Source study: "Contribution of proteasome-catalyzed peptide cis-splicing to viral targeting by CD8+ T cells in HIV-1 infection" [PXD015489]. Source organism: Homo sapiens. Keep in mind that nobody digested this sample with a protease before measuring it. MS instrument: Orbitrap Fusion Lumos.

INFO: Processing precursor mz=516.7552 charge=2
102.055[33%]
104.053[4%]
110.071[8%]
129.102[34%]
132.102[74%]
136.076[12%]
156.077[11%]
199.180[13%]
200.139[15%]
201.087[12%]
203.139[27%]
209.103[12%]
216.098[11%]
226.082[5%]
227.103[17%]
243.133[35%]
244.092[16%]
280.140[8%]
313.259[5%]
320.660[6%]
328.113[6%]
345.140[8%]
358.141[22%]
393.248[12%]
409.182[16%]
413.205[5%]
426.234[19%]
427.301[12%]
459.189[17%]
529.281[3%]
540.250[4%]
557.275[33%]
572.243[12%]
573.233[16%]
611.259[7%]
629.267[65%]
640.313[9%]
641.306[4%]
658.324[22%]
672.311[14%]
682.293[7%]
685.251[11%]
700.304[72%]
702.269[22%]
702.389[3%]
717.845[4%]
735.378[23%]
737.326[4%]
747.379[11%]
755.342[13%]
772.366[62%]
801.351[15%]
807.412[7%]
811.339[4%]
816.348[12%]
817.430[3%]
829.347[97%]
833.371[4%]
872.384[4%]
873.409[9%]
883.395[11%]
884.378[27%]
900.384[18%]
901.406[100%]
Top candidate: KAPEMTNEL - 99%
Mods: none | Molecular formula: C43H73N11O16S | Mass error: +0.1 ppm | Intensity explained: 46% | Backbone bonds with an ion: 6 of 8 | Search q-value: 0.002 | Source protein: Deoxynucleotidyltransferase terminal-interacting protein 2 (DNTTIP2, Q5QJE6) | Location: 649-657 | Organism: Homo sapiens | Measured neutral mass: 1031.496 Da | Order taken from the database: K1-A2, P3-E4
What each peak is: b8 at 901.406, y1 at 132.102, b7 at 772.366, y2-H2O at 243.133, b5 at 557.275, imm. E at 102.055, b8-NH3 at 884.378, int. PEM at 358.141, b6 at 658.324, b4 at 426.234, int. PEMT at 459.189, int. PEMTN at 573.233, b2 at 200.139, b7-NH3 at 755.342, y7-NH3 at 816.348, b8-H2O at 883.395, a8 at 873.409, b6-H2O at 640.313, int. TNE at 345.140, b6-H2O 2+ at 320.660, y7 at 833.371, b5-NH3 at 540.250, imm. M at 104.053, a5 at 529.281